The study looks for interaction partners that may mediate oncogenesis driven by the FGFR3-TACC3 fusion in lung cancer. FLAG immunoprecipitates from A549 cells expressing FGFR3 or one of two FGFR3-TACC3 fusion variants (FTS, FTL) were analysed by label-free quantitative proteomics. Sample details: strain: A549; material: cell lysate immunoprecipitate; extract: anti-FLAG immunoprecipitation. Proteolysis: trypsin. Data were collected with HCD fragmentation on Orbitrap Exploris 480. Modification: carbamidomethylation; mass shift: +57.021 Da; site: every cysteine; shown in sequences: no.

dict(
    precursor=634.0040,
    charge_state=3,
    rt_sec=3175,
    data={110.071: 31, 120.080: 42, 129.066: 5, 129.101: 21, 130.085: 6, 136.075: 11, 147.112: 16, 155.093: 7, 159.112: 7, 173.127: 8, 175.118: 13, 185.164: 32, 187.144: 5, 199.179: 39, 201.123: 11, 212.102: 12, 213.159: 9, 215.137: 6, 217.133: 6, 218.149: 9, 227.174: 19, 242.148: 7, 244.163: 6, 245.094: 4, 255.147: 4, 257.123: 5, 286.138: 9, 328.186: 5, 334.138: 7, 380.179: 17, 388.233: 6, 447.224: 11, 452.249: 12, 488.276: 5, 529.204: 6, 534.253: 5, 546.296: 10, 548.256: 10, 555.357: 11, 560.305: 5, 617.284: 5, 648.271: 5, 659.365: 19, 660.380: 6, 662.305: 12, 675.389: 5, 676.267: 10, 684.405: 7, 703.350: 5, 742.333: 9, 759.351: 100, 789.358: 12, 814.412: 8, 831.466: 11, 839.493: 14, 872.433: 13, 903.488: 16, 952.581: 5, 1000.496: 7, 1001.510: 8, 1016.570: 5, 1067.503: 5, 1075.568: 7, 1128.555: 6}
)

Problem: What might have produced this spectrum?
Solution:
- LIVDAFLQQLPNCVNR (near certain)

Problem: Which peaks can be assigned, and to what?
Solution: 175.118 y1, 388.233 y3, 548.256 y4, 662.305 y5, 759.351 y6, 380.179 y6^2, 872.433 y7, 1000.496 y8, 1128.555 y9, 227.174 b2, 659.365 b6, 742.333 y6-NH3, 199.179 a2, 185.164 internal-IV-CO, 212.102 internal-PN, 213.159 internal-IV, 242.148 internal-LQ, 257.123 internal-QQ, 286.138 internal-VDA, 328.186 internal-IVD, 334.138 internal-DAF, 447.224 internal-DAFL, 120.080 imm. F

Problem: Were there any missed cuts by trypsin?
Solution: There are none.

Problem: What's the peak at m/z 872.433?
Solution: Ion y7 is the peak at m/z 872.433: the last 7 residues (LPNCVNR), charge 1+.